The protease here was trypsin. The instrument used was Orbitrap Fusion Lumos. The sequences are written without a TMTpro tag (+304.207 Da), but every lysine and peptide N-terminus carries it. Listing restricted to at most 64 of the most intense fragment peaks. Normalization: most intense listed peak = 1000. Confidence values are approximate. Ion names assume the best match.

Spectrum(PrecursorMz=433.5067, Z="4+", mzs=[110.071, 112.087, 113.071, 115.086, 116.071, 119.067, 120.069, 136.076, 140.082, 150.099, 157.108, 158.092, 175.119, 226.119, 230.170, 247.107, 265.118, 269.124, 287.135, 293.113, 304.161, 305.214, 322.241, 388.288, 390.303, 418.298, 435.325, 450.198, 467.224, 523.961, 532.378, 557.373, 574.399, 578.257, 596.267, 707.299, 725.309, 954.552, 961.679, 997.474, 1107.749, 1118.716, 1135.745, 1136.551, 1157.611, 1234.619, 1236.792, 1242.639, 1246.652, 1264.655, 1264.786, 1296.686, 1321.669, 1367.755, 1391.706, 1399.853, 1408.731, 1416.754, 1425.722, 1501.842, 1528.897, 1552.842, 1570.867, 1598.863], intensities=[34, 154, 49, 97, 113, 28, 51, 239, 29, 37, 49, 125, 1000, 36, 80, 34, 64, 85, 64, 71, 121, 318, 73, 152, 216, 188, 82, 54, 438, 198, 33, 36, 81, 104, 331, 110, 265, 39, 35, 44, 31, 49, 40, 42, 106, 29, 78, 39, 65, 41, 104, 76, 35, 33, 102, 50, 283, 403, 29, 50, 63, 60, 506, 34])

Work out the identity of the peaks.
112.09: Imm-R-NH3
136.08: Imm-Y
157.11: y1-H2O
158.09: y1-NH3
175.12: y1
265.12: internal EY-CO
287.14: y2-NH3
293.11: internal EY
304.16: y2
305.21: cleaved tag
390.30: a1
418.30: b1
450.20: y3-NH3
467.22: y3
557.37: b2-NH3
574.40: b2
578.26: y4-H2O
596.27: y4
707.30: y5-H2O
725.31: y5
1107.75: a4
1118.72: b4-NH3
1135.75: b4
1157.61: y6
1236.79: a5
1264.79: b5
1296.69: y7-NH3

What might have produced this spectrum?
IRKEEYER, high, 99%

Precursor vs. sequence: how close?
Calc. m/z 433.5066, error +0.3 ppm.